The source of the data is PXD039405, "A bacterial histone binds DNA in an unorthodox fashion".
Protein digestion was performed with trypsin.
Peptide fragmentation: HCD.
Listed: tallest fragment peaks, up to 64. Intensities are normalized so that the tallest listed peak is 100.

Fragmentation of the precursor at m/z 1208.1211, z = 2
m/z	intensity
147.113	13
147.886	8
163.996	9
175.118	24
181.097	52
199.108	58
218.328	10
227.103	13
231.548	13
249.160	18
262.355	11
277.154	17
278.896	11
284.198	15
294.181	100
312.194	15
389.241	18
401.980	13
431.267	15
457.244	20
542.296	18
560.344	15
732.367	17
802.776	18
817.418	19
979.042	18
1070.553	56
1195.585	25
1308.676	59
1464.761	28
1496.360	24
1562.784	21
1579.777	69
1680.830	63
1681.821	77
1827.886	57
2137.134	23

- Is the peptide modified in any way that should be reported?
  Yes. Mods: deamidation on N8.

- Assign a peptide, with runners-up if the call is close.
  YLPTIFTN[Deamidated]GVITTNFDEVLEK (confidence 0.99)

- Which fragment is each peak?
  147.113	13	y1
147.886	8	none
163.996	9	none
175.118	24	none
181.097	52	internal PT-H2O
199.108	58	internal PT
218.328	10	none
227.103	13	none
231.548	13	none
249.160	18	a2
262.355	11	none
277.154	17	b2
278.896	11	none
284.198	15	none
294.181	100	internal LPT-H2O
312.194	15	internal LPT
389.241	18	y3
401.980	13	none
431.267	15	none
457.244	20	b4-H2O
542.296	18	none
560.344	15	none
732.367	17	y6
802.776	18	none
817.418	19	none
979.042	18	none
1070.553	56	none
1195.585	25	y10
1308.676	59	y11
1464.761	28	y13
1496.360	24	none
1562.784	21	y14-NH3
1579.777	69	y14
1680.830	63	y15
1681.821	77	y15 iso1
1827.886	57	y16
2137.134	23	none

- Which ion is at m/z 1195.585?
  The ion at m/z 1195.585 is y10, corresponding to the last 10 residues (TTNFDEVLEK), charge 1+.

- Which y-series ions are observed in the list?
  y1, y3, y6, y10, y11, y13, y14, y15 and y16.

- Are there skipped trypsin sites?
  Count: 0.

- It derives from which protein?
  Uncharacterized protein (Bd3697, Q6MH60, Bdellovibrio bacteriovorus), residues 217 to 237.